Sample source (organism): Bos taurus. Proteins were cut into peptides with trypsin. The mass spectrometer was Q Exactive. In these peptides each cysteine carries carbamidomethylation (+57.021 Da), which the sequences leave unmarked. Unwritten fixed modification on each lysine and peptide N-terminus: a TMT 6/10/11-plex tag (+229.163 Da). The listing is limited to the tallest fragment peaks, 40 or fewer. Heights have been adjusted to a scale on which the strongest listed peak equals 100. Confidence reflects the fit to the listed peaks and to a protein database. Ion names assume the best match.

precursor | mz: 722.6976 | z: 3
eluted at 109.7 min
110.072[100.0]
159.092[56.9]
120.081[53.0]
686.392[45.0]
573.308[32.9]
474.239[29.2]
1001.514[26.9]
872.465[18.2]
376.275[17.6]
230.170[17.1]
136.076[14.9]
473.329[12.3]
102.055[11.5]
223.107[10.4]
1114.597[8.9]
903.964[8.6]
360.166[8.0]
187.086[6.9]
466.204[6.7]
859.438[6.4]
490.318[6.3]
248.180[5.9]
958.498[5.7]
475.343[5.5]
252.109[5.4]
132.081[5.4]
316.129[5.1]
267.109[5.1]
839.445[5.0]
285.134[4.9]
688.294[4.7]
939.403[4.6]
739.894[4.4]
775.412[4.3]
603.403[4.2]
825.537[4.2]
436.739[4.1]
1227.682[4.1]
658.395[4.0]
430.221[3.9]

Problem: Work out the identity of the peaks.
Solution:
223.107,y2 +FG
360.166,y3 +H
939.403,y8
474.239,b2 +ED
573.308,b3 +V
686.392,b4 +I
872.465,b5 +W
1001.514,b6 +E
1114.597,b7 +L
1227.682,b8 +L
739.894,b10++ +NH
775.412,b11++ +A
839.445,b12++ +Q
903.964,b13++ +E
658.395,a4
252.109,NH internal
267.109,EH internal
285.134,HF internal
316.129,WE internal
466.204,HAQE internal
102.055,imm E
110.072,imm H
120.081,imm F
159.092,imm W
230.170,cleaved tag

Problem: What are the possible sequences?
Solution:
1. EDVIWELLNHAQEHFG - 0.99

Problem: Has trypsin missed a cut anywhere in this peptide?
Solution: Missed cleavages: none.

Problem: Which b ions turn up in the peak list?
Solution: b2, b3, b4, b5, b6, b7, b8, b10, b11, b12 and b13.

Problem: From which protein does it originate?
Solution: Serotransferrin (TF, Q29443), residues 283 to 298.